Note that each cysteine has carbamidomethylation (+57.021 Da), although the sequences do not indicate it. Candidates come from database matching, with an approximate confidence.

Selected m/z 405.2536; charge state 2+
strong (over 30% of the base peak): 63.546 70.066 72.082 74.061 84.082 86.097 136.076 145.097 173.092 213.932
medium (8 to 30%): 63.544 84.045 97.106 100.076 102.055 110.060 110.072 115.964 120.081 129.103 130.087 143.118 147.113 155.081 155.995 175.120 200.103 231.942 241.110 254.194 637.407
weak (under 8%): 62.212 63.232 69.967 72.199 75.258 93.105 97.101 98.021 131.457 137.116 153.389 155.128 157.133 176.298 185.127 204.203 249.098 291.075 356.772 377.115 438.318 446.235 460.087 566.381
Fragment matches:
V immonium: 72.082
T immonium: 74.061
Q-NH3 immonium: 84.045
L/I immonium: 86.097
y1-H2O: 137.116
a2: 145.097
b2-H2O: 155.081
y1: 155.128
b2: 173.092
y2: 254.194
y4: 438.318
y5: 566.381
y6: 637.407
ID: ATAQIAVK[Label:13C(6)15N(2)] (70%); else anything else (30%)

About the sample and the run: Proteolysis: trypsin. Acquired on Q Exactive Plus with HCD.